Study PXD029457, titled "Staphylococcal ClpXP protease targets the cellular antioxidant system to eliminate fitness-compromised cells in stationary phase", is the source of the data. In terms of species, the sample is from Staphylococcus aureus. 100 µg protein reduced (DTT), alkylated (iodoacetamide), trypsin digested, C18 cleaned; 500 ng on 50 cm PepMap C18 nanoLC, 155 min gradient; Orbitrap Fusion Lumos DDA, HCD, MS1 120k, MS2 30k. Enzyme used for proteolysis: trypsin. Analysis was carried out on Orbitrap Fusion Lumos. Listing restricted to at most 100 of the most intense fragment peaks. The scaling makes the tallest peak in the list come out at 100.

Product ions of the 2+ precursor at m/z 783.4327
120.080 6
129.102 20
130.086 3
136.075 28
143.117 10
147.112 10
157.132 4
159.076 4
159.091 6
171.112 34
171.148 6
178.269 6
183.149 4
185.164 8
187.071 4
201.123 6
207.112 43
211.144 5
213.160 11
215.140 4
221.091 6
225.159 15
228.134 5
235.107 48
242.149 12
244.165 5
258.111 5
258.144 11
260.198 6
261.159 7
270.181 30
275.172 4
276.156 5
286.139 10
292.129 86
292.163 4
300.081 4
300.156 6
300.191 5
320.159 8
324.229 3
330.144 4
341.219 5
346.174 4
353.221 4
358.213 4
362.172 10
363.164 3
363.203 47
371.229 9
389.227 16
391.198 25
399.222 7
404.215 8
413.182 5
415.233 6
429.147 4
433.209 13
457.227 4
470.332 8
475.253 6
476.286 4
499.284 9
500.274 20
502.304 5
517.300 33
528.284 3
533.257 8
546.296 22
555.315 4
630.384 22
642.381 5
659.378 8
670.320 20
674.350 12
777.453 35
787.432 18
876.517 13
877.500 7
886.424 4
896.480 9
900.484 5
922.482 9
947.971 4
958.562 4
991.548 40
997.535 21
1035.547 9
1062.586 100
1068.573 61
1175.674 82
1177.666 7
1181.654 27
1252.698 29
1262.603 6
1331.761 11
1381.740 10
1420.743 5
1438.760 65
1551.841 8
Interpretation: AYGVIADVFIQIEK (99%)
Share of listed intensity explained: 59%
Matched peaks: 1062.586 y(9), 292.129 b(3), 1175.674 y(10), 235.107 b(2), 363.203 a(4), 207.112 a(2), 991.548 y(8), 777.453 y(6), 517.300 y(4), 270.181 internal GVI, 136.075 Y immonium, 391.198 b(4), 630.384 y(5), 500.274 y(4)-NH3, 129.102 y(1)-H2O, 876.517 y(7), 433.209 internal ADVF, 242.149 internal IQ, 258.144 y(2)-H2O, 1331.761 y(12), 213.160 internal VI, 286.139 internal ADV, 147.112 y(1), 362.172 internal DVF, 499.284 y(4)-H2O, 371.229 y(3)-H2O, 185.164 internal VI-CO, 320.159 internal YGV, 399.222 internal VIAD, 261.159 internal FI, 300.156 internal IAD, 221.091 internal YG, 475.253 internal DVFI, 120.080 F immonium, 276.156 y(2), 502.304 internal FIQI, 341.219 internal GVIA, 159.076 internal AD-CO, 187.071 internal AD, 130.086 y(1)-NH3